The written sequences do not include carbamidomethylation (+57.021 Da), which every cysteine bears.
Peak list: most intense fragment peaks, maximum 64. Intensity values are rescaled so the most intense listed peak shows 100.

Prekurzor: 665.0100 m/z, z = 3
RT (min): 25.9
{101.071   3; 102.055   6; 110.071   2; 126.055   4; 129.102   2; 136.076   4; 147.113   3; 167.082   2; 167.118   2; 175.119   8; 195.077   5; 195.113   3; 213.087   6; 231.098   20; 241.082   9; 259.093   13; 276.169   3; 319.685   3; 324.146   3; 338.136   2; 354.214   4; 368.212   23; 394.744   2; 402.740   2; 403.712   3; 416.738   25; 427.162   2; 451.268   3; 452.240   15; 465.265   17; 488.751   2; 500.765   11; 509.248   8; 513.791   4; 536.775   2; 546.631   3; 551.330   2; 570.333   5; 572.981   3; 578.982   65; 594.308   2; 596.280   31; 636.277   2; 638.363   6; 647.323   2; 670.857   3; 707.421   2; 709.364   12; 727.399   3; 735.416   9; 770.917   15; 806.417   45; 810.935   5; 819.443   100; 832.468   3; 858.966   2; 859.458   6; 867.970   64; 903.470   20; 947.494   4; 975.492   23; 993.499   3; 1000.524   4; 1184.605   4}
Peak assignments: 102.055 [a1], 136.076 [imm(Y)], 167.118 [int(PP-CO)], 175.119 [y1], 195.113 [int(PP)], 231.098 [a2], 241.082 [b2-H2O], 259.093 [b2], 338.136 [b3-H2O], 403.712 [y8^2], 452.240 [y9^2], 500.765 [y10^2], 509.248 [y5], 536.775 [b10-H2O^2], 546.631 [y16^3], 551.330 [int(PPSLR)], 578.982 [y17^3], 594.308 [b11^2], 596.280 [y6], 638.363 [int(PSLRP[+15.9949]A)], 670.857 [y13^2], 709.364 [y7], 727.399 [y14^2], 770.917 [y15^2], 806.417 [y8], 810.935 [y16-NH3^2], 819.443 [y16^2], 858.966 [y17-H2O^2], 859.458 [y17-NH3^2], 867.970 [y17^2], 903.470 [y9], 975.492 [b9-H2O], 993.499 [b9], 1000.524 [y10], 1184.605 [y12]
Peptide: EEPPSLRP[+15.9949]APPPISGGGYR (prob. 75%)

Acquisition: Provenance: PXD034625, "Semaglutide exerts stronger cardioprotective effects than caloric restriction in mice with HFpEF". The sample was obtained from Mus musculus. The sample: material: blood plasma. The peptides result from digestion with trypsin. Fragmentation type: HCD.